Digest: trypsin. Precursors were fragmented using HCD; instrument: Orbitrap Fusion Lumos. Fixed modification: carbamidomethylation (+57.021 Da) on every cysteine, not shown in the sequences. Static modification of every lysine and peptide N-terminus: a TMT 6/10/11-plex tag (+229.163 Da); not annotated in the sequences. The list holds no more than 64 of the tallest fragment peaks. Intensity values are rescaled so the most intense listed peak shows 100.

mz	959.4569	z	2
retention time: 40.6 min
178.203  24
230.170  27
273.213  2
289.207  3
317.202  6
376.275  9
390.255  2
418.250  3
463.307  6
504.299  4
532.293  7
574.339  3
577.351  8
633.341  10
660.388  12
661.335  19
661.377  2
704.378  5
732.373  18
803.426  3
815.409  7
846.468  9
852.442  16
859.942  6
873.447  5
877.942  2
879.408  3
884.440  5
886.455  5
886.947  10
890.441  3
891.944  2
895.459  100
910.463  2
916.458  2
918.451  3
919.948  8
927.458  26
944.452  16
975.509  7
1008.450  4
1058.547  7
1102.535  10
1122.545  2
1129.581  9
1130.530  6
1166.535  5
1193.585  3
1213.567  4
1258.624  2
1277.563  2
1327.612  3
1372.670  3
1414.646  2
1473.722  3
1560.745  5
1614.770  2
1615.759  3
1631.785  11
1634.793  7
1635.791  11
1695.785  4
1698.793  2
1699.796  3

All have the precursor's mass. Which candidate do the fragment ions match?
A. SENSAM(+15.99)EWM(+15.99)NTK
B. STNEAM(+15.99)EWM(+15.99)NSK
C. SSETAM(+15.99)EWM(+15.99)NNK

B. Count the b and y ions that match: 2 for A, 11 for B and 3 for C.

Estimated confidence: 99%
Peak assignments:
m/z 376.275: y1+
m/z 463.307: y2+
m/z 577.351: y3+
m/z 910.463: y5+
m/z 317.202: b1+
m/z 418.250: b2+
m/z 532.293: b3+
m/z 661.335: b4+
m/z 732.373: b5+
m/z 879.408: b6+
m/z 1008.450: b7+
m/z 660.388: y4-CH4SO+
m/z 846.468: y5-CH4SO+
m/z 975.509: y6-CH4SO+
m/z 1122.545: y7-CH4SO+
m/z 1193.585: y8-CH4SO+
m/z 815.409: b6-CH4SO+
m/z 944.452: b7-CH4SO+
m/z 1130.530: b8-CH4SO+
m/z 1277.563: b9-CH4SO+
m/z 289.207: a1+
m/z 390.255: a2+
m/z 504.299: a3+
m/z 633.341: a4+
m/z 704.378: a5+
m/z 927.458: parent-CH4SO++
m/z 230.170: whole tag